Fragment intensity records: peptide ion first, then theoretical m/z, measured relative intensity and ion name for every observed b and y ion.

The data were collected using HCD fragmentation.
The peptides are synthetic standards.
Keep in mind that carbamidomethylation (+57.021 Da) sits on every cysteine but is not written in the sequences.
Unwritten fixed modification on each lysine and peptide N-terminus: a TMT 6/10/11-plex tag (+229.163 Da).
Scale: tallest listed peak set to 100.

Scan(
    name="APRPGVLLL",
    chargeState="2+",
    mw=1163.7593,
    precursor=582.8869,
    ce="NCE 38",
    masses=np.array([132.1019, 245.1860, 301.2073, 326.2106, 354.7213, 358.2700, 404.2556, 460.7976, 517.3396, 554.3612, 611.4127, 708.4354, 767.5138, 807.5038, 864.5665, 920.5879, 1033.6720]),
    heights=np.array([13, 47, 78, 2, 11, 3, 27, 100, 100, 17, 20, 2, 3, 11, 64, 21, 5]),
    ion=["y1", "y2", "b1", "b4^2+", "b5^2+", "y3", "b6^2+", "b7^2+", "b8^2+", "b3", "y6", "b5", "y7", "b6", "y8", "b7", "b8"]
)

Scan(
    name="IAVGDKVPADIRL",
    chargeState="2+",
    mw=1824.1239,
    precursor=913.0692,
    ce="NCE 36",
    masses=np.array([288.2030, 343.2543, 401.2871, 414.2914, 513.3598, 516.3140, 521.8367, 570.3813, 570.8687, 571.3709, 655.4158, 684.4039, 685.4082, 712.9293, 741.9457, 783.4723, 847.5219, 1042.6661, 1140.7302, 1141.7345, 1312.7786, 1411.8470, 1424.8513, 1482.8842]),
    heights=np.array([30, 18, 100, 17, 9, 1, 2, 2, 11, 9, 2, 8, 19, 9, 2, 2, 5, 8, 11, 11, 5, 2, 23, 6]),
    ion=["y2", "b1", "y3", "b2", "b3", "y4", "b6^2+", "b4", "y8^2+", "b7^2+", "b9^2+", "y6", "b5", "b10^2+", "y12^2+", "y7", "b12^2+", "b6", "y8", "b7", "y10", "y11", "b10", "y12"]
)

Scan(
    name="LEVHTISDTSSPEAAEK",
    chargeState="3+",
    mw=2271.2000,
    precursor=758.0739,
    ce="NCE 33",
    masses=np.array([343.2543, 354.7157, 376.2757, 405.2396, 437.2476, 461.7816, 472.2969, 505.3183, 562.8111, 571.3653, 576.3555, 613.3349, 647.3926, 708.4242, 776.4351, 809.4719, 873.4879, 922.5559, 960.5200, 1047.5520, 1124.6149, 1148.5996, 1350.6586]),
    heights=np.array([11, 75, 64, 71, 8, 8, 74, 41, 23, 100, 46, 5, 45, 34, 21, 17, 62, 6, 11, 9, 8, 5, 5]),
    ion=["b1", "b4^2+", "y1", "b5^2+", "y6^2+", "b6^2+", "b2", "y2", "b8^2+", "b3", "y3", "b9^2+", "y4", "b4", "y5", "b5", "y6", "b6", "y7", "y8", "b8", "y9", "y11"]
)

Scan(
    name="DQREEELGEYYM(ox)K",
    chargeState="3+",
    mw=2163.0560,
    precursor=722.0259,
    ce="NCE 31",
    masses=np.array([345.1971, 376.2757, 444.2246, 508.7459, 523.3112, 565.2880, 593.7987, 658.3200, 686.3745, 739.8517, 821.3834, 849.4378, 910.4403, 1035.5018, 1315.6327]),
    heights=np.array([60, 30, 20, 40, 20, 20, 10, 100, 20, 70, 40, 10, 50, 10, 10]),
    ion=["b1", "y1", "b5^2+", "b6^2+", "y2", "b7^2+", "b8^2+", "b9^2+", "y3", "b10^2+", "b11^2+", "y4", "y12^2+", "y6", "b9"]
)

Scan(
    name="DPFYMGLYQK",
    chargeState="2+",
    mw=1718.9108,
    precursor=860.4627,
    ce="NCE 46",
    masses=np.array([345.1971, 376.2757, 442.2499, 504.3343, 589.3184, 667.3976, 752.3817, 780.4817, 837.5032, 883.4221, 940.4436, 968.5436]),
    heights=np.array([100, 19, 17, 8, 23, 7, 14, 1, 3, 5, 6, 1]),
    ion=["b1", "y1", "b2", "y2", "b3", "y3", "b4", "y4", "y5", "b5", "b6", "y6"]
)

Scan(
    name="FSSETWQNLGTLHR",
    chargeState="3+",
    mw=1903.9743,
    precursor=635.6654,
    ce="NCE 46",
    masses=np.array([156.5926, 175.1190, 292.1692, 312.1779, 377.2386, 425.2619, 464.2707, 526.3096, 551.3027, 583.3311, 680.3453, 696.4152, 781.3929, 810.4581, 938.5167, 967.4723, 1095.5309]),
    heights=np.array([1, 98, 1, 17, 37, 10, 39, 8, 48, 41, 100, 13, 47, 16, 8, 4, 2]),
    ion=["y2^2+", "y1", "y5^2+", "y2", "b1", "y3", "b2", "y4", "b3", "y5", "b4", "y6", "b5", "y7", "y8", "b6", "b7"]
)

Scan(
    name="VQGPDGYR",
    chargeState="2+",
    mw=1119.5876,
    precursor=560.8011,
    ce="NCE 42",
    masses=np.array([175.1190, 329.2386, 338.1823, 395.2037, 457.2972, 510.2307, 514.3187, 607.2834, 664.3049, 726.3984, 783.4199, 792.3635]),
    heights=np.array([41, 32, 3, 100, 23, 2, 18, 3, 8, 23, 13, 6]),
    ion=["y1", "b1", "y2", "y3", "b2", "y4", "b3", "y5", "y6", "b5", "b6", "y7"]
)

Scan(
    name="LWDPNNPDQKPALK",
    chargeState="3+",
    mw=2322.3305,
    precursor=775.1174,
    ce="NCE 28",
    masses=np.array([343.2543, 571.8867, 644.3605, 657.4497, 677.9266, 833.9513, 840.4958, 1181.5789]),
    heights=np.array([12, 75, 75, 38, 25, 38, 100, 12]),
    ion=["b1", "y6^2+", "b3", "y4", "y8^2+", "b10^2+", "y11^2+", "b8"]
)